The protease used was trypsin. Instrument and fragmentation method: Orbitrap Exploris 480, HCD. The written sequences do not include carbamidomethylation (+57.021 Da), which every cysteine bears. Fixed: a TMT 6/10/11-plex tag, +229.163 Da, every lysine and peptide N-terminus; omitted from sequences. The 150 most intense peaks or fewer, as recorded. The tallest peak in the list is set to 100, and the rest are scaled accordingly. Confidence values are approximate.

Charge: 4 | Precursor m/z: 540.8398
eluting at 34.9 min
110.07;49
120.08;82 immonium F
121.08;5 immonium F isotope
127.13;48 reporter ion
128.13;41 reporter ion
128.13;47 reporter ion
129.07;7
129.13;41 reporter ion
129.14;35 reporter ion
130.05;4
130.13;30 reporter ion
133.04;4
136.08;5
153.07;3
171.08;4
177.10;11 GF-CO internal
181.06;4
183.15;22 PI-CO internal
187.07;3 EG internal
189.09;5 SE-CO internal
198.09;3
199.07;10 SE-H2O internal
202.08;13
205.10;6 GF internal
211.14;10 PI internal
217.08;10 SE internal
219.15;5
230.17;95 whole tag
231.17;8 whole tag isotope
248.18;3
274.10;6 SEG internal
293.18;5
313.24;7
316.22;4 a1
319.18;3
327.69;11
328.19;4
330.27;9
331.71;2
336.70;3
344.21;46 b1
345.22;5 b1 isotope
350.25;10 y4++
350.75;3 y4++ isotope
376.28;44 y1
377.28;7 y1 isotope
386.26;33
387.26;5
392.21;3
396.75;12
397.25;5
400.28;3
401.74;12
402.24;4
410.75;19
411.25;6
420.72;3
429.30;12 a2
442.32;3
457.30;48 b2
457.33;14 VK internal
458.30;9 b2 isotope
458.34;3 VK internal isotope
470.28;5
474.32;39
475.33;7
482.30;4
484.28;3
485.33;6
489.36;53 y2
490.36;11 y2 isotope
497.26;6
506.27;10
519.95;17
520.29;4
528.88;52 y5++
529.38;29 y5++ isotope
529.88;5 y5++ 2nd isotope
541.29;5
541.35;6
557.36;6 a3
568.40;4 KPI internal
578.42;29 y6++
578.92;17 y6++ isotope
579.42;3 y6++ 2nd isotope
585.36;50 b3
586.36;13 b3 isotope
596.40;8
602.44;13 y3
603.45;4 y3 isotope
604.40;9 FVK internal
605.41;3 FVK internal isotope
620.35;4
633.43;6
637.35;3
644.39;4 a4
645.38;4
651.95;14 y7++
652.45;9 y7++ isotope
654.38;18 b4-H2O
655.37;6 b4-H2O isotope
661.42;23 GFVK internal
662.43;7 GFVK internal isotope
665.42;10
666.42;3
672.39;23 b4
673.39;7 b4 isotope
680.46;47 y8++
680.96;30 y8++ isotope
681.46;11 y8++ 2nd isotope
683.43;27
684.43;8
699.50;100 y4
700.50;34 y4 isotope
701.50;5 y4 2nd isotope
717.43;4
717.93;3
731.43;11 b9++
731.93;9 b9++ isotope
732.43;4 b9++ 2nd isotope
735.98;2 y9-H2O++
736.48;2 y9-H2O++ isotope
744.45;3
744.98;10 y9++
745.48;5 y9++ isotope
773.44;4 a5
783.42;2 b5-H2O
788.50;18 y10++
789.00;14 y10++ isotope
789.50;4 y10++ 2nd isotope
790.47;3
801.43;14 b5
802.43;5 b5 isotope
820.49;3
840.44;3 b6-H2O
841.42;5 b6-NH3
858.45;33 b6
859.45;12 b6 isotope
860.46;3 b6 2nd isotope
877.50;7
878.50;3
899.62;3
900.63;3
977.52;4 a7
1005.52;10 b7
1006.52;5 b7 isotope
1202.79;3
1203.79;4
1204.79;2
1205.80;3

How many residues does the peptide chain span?
The peptide is 13 residues long.

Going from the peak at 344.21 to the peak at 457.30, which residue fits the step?
The residue mass of leucine or isoleucine (L/I) is 113.08, which matches the gap of 113.09.

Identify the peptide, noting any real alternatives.
1) NLQSEGFVKPIIK [99%]